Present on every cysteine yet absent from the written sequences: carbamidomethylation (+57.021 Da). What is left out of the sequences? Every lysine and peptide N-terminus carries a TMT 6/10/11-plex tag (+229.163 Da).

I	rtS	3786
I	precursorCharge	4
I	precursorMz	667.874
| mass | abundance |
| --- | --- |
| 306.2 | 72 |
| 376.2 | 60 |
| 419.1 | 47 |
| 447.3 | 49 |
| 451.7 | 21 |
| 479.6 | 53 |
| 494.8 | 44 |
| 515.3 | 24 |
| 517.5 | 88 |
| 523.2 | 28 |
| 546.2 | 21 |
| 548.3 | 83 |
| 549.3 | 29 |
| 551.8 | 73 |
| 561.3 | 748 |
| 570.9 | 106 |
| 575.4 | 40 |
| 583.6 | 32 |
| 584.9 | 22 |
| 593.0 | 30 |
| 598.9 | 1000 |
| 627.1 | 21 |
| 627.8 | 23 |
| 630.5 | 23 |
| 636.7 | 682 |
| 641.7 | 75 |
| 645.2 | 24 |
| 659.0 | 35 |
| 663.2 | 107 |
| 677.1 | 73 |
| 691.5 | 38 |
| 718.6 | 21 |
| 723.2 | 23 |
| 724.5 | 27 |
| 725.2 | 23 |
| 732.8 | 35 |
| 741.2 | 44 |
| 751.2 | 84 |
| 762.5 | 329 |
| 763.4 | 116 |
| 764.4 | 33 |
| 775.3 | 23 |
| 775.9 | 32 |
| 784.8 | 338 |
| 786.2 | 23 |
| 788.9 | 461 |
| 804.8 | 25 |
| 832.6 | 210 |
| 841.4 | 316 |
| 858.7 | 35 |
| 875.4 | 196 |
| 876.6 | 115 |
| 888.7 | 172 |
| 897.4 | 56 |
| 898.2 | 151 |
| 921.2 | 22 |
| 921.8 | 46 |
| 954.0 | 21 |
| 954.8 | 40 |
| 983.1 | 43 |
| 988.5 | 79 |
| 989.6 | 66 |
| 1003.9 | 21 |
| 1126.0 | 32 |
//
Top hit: QLLHSCTVIATNILLVDEIMR
Confidence: near certain, 99%
Modifications: only the fixed ones
Elemental formula: C114[13C]4H203N30[15N]O34S2
Calculated mass: 2667.4655 Da
Intensity explained: 28%
Marked peaks:
y2 306.2
y4 548.3
y5 663.2
y6 762.5
y7 875.4
y8 988.5
y11++ 659.0
y13++ 751.2
b12++ 784.8
b13++ 841.4
b15++ 954.0
b14-H2O++ 888.7
y4 13C 549.3
y6 13C 763.4

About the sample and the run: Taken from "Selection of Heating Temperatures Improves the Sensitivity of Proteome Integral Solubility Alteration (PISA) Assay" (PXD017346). The sample was taken from Homo sapiens. The study evaluates how the choice of heating temperatures affects the sensitivity of the proteome integral solubility alteration (PISA) thermal shift assay. Human cell line lysate was treated with a ligand (here 10 mM NAD) or control, heated at selected temperatures (52 and 54 °C), and the soluble fractions were compared by TMT-based quantitative proteomics. Recorded for this sample: material: cell line lysate. Enzyme used for proteolysis: trypsin. Instrument: Orbitrap Fusion; fragmentation: CID. Expect fragment mass errors of up to 0.5 m/z.